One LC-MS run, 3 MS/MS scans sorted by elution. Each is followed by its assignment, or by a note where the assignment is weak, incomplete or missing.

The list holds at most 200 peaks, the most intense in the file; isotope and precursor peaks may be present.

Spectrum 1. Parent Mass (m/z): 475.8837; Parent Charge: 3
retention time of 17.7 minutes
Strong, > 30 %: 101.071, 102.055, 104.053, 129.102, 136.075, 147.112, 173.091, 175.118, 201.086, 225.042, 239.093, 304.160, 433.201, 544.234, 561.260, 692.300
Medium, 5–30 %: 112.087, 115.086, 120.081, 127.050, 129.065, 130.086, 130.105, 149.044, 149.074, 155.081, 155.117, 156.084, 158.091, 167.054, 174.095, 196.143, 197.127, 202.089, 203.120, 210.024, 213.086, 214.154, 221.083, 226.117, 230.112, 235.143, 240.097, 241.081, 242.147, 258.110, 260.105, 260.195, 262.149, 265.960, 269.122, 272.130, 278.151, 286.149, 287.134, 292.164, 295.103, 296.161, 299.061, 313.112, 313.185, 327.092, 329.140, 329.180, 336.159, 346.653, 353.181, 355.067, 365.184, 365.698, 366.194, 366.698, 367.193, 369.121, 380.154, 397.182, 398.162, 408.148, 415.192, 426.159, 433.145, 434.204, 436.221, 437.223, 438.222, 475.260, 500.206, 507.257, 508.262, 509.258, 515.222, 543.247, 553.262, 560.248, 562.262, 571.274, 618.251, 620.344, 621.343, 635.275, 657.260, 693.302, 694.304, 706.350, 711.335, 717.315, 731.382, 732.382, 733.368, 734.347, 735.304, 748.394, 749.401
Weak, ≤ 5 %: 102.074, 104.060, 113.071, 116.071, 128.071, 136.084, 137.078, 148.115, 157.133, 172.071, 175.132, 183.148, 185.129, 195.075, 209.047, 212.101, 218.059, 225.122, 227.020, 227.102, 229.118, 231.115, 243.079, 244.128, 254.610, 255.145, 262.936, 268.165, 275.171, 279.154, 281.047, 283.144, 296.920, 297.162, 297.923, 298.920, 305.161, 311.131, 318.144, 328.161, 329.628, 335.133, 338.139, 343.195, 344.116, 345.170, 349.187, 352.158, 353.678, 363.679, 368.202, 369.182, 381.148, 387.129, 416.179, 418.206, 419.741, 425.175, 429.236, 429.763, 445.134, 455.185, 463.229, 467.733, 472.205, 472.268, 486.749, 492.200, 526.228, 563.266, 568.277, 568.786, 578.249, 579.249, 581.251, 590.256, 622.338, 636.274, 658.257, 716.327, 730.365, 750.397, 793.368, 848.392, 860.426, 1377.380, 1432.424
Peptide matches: {"YKGNN(deam)GVMQEER": 0.70, "YKGN(deam)NGVMQEER": 0.20}
Same sequence; the site is what is uncertain.
Precursor neutral mass: 1424.629 Da
Explained peaks (top candidate):
mz,ion
692.300,y5
104.053,immonium M
561.260,y4
304.160,y2
101.071,immonium Q
175.118,y1
433.201,y3
136.075,immonium Y
544.234,y4-NH3
102.055,immonium E
693.302,y5 isotope
635.275,b6
562.262,y4 isotope
734.347,b7
158.091,y1-NH3
272.130,y4-H2O(2+)
543.247,y4-H2O
415.192,y3-H2O
292.164,b2
112.087,immonium R-NH3
618.251,b6-NH3
434.204,y3 isotope
287.134,y2-NH3
694.304,y5 2nd isotope
706.350,a7
560.248,b5-H2O
346.653,y5(2+)
717.315,b7-NH3
286.149,y2-H2O
578.249,b5
463.229,b4
318.144,b6(2+)
305.161,y2 isotope
716.327,b7-H2O
137.078,immonium Y isotope
102.074,immonium Q isotope
848.392,y7
416.179,y3-NH3
579.249,b5 isotope
338.139,y5-NH3(2+)
636.274,b6 isotope
349.187,b3
563.266,y4 2nd isotope
344.116,int(GNN(deam)G)

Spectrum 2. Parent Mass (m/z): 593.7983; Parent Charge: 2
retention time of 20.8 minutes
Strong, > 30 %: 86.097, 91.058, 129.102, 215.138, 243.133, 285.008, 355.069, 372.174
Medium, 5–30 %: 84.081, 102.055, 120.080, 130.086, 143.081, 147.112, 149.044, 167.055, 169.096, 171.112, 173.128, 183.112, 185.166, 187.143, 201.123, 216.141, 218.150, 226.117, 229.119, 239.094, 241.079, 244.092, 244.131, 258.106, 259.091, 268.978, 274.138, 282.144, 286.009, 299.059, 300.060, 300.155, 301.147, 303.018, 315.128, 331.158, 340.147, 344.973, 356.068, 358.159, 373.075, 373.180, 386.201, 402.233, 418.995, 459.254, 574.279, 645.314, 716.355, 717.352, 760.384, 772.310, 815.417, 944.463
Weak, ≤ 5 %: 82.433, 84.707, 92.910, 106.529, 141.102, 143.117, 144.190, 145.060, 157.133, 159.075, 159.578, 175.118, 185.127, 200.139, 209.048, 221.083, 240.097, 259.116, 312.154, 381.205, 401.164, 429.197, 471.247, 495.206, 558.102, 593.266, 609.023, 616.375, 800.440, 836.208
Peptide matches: {"IEEVAADK(cam)PAS": 0.55, "IEEVAAD(cam)KPAS": 0.15}
Same sequence; the site is what is uncertain.
Precursor neutral mass: 1185.582 Da
Explained peaks (top candidate):
mz,ion
86.097,immonium L/I
243.133,b2
215.138,a2
372.174,b3
716.355,y7
645.314,y6
102.055,immonium E
274.138,y3
574.279,y5
358.159,int(EEV)
282.144,int(EVA-H2O)
300.155,int(EVA)
717.352,y7 isotope
340.147,int(EEV-H2O)
459.254,y4
258.106,int(AAD)
944.463,y9
815.417,y8
216.141,a2 isotope
373.180,b3 isotope
471.247,b4
429.197,int(EEVA)
159.075,y2-H2O

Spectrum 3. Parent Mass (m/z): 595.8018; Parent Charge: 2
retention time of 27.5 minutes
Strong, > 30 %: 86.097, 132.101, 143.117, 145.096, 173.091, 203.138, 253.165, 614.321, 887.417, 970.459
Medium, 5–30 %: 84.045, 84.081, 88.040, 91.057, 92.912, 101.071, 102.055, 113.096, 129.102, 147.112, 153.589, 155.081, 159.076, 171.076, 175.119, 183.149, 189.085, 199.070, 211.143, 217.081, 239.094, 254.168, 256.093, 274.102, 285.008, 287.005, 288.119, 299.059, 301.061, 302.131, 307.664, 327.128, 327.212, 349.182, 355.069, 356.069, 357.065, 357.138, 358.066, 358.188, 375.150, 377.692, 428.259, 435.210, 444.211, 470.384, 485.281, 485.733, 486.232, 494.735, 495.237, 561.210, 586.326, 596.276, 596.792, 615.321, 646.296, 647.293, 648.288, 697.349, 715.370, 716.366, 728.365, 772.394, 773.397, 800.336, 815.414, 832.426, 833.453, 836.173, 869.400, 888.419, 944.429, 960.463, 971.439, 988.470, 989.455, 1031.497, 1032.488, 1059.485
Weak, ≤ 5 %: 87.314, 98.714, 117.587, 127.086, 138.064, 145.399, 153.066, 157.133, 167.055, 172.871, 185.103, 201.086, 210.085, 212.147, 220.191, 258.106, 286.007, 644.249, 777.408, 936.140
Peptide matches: {"(cam)-IRTGETGDTAL": 0.70}
Precursor neutral mass: 1189.589 Da
Explained peaks:
mz,ion
887.417,b8
132.101,y1
86.097,immonium L/I
143.117,a1
173.091,int(TA)
203.138,y2
614.321,b5
145.096,int(TA-CO)
970.459,b9-H2O
888.419,b8 isotope
256.093,int(TGD-H2O)
715.370,b6
327.212,b2
772.394,b7
494.735,b9(2+)
274.102,int(TGD)
988.470,b9
199.070,int(DT-H2O)
971.439,b9-NH3
217.081,int(DT)
615.321,b5 isotope
444.211,b8(2+)
435.210,b8-H2O(2+)
349.182,b6-H2O(2+)
485.733,b9-H2O(2+)
358.188,b6(2+)
102.055,immonium E
428.259,b3
586.326,a5
960.463,a9
869.400,b8-H2O
485.281,b4
377.692,b7-H2O(2+)
486.232,b9-H2O(2+) isotope
375.150,int(TGDT)
288.119,int(TGE)
88.040,immonium D
307.664,b5(2+)
189.085,int(DT-CO)
159.076,int(TG)
495.237,b9(2+) isotope
773.397,b7 isotope
84.045,immonium E-H2O
155.081,int(TA-H2O)

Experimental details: The sample was prepared from Nitrospira moscoviensis. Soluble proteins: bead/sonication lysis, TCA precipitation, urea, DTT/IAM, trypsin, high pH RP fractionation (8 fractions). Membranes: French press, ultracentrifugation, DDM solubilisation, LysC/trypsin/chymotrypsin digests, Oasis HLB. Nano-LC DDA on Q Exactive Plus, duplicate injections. Experimental condition: run type: fraction series; strain: M-1; genome: NZ_CP011801.1; material: cells; medium: NOB mineral salts medium with nitrite; setting: membrane bioreactor, steady state; extract: soluble protein fraction, high pH reversed-phase fractionated; fraction: high pH fraction 1. Digest: trypsin.